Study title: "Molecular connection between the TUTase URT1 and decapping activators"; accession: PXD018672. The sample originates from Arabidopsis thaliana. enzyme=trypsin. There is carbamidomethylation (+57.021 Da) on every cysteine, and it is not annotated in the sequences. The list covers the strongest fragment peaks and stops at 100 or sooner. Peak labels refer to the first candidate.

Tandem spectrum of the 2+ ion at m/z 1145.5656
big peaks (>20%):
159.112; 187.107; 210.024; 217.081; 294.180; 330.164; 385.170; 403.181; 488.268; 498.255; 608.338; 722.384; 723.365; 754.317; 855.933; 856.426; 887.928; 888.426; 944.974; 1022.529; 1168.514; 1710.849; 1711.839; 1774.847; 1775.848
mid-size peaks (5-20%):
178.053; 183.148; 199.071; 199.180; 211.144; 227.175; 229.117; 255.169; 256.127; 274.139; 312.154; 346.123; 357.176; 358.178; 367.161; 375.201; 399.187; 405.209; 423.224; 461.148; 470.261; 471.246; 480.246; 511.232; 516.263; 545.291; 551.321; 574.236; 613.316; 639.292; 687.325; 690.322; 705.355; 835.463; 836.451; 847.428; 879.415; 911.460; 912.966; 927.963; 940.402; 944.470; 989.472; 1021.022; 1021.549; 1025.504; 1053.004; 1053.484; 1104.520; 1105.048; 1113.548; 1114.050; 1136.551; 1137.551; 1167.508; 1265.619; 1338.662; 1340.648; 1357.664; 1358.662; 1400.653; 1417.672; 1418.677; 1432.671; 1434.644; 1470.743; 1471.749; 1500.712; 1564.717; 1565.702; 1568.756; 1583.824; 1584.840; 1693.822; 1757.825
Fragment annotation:
294.180  y2 +FK
423.224  y3 +E
551.321  y4 +K
608.338  y5 +G
722.384  y6 +N
835.463  y7 +L
1021.549  y8 +W
1417.672  y11 +H[+15.9949]QD
1564.717  y12 +M[+15.9949]
1774.847  y14 +PI
887.928  y14 2+
944.470  y15 2+ +L
187.107  b2 +SV
274.139  b3 +S
403.181  b4 +E
516.263  b5 +L
613.316  b6 +P
405.209  y3-H2O
705.355  y6-NH3
1400.653  y11-NH3
1500.712  y12-CH4SO
1710.849  y14-CH4SO
1757.825  y14-NH3
855.933  y14-CH4SO 2+
879.415  y14-NH3 2+
256.127  b3-H2O
385.170  b4-H2O
498.255  b5-H2O
159.112  a2
488.268  a5
312.154  internal SEL-H2O
330.164  internal SEL
358.178  internal PIM[+15.9949]
511.232  internal PIM[+15.9949]H[+15.9949]
639.292  internal PIM[+15.9949]H[+15.9949]Q
754.317  internal PIM[+15.9949]H[+15.9949]QD
888.426  y14 2+ isotope
1418.677  y11 isotope
1775.848  y14 isotope
Peptide call: SVSELPIM[+15.9949]H[+15.9949]QDWLNGKEFK
How sure: leaning, 70%
Runners-up: anything else (doubtful, 30%)